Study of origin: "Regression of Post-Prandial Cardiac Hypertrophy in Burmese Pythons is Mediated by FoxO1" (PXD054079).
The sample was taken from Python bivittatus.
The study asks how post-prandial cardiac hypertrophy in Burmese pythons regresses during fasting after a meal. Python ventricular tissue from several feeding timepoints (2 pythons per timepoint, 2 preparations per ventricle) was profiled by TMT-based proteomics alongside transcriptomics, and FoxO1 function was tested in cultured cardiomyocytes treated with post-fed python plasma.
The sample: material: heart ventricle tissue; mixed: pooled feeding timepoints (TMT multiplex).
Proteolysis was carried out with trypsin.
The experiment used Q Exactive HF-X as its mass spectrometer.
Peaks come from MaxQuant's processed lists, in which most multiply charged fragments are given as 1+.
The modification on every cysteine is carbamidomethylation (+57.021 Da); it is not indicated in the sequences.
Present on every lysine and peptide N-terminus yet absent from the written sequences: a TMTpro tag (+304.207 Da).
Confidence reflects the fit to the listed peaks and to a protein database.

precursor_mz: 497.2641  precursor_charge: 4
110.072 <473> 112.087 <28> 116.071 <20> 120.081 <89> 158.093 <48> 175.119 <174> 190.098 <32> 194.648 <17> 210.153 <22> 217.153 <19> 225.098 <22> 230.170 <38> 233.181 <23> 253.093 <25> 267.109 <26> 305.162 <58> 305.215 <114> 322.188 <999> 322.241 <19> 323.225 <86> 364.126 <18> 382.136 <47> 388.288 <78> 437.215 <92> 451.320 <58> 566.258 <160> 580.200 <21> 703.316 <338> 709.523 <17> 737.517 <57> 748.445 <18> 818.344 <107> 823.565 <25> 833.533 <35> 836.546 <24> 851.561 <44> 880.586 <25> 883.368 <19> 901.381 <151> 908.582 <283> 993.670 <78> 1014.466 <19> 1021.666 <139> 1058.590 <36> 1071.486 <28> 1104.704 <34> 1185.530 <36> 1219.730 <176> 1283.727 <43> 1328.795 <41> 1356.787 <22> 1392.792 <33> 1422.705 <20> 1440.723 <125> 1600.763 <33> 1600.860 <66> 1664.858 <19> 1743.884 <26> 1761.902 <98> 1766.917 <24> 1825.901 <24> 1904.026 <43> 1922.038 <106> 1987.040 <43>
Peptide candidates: {"KNGLM[Oxidation]DHEDFR": "99%"}
Molecular formula: C73[13C]14H138N20[15N]4O26S; Calculated mass: 1985.0286 Da; Bond coverage: 10 of 10; Source protein: Alpha-actinin-2 (LOC103049266, A0A9F2WJN7); Species: Python bivittatus; Stretches of unproven order: none
Explained peaks:
110.072 <473>(imm(H)) 112.087 <28>(imm(R-NH3)) 116.071 <20>(unknown) 120.081 <89>(imm(F)) 158.093 <48>(y1-NH3) 175.119 <174>(y1) 190.098 <32>(unknown) 194.648 <17>(unknown) 210.153 <22>(unknown) 217.153 <19>(unknown) 225.098 <22>(int DH-CO) 230.170 <38>(unknown) 233.181 <23>(unknown) 253.093 <25>(int DH) 267.109 <26>(int HE) 305.162 <58>(y2-NH3) 305.215 <114>(cleaved tag) 322.188 <999>(y2) 322.241 <19>(unknown) 323.225 <86>(unknown) 364.126 <18>(int DHE-H2O) 382.136 <47>(int DHE) 388.288 <78>(unknown) 437.215 <92>(y3) 451.320 <58>(unknown) 566.258 <160>(y4) 580.200 <21>(unknown) 703.316 <338>(y5) 709.523 <17>(a1) 737.517 <57>(b1) 748.445 <18>(unknown) 818.344 <107>(y6) 823.565 <25>(a2) 833.533 <35>(unknown) 836.546 <24>(unknown) 851.561 <44>(b2) 880.586 <25>(a3) 883.368 <19>(unknown) 901.381 <151>(y7-CH4SO) 908.582 <283>(b3) 993.670 <78>(a4) 1014.466 <19>(y8-CH4SO) 1021.666 <139>(b4) 1058.590 <36>(unknown) 1071.486 <28>(y9-CH4SO) 1104.704 <34>(b5-CH4SO) 1185.530 <36>(y10-CH4SO) 1219.730 <176>(b6-CH4SO) 1283.727 <43>(b6) 1328.795 <41>(unknown) 1356.787 <22>(b7-CH4SO) 1392.792 <33>(unknown) 1422.705 <20>(unknown) 1440.723 <125>(unknown) 1600.763 <33>(unknown) 1600.860 <66>(b9-CH4SO) 1664.858 <19>(b9) 1743.884 <26>(unknown) 1761.902 <98>(unknown) 1766.917 <24>(unknown) 1825.901 <24>(unknown) 1904.026 <43>(unknown) 1922.038 <106>(unknown) 1987.040 <43>(unknown)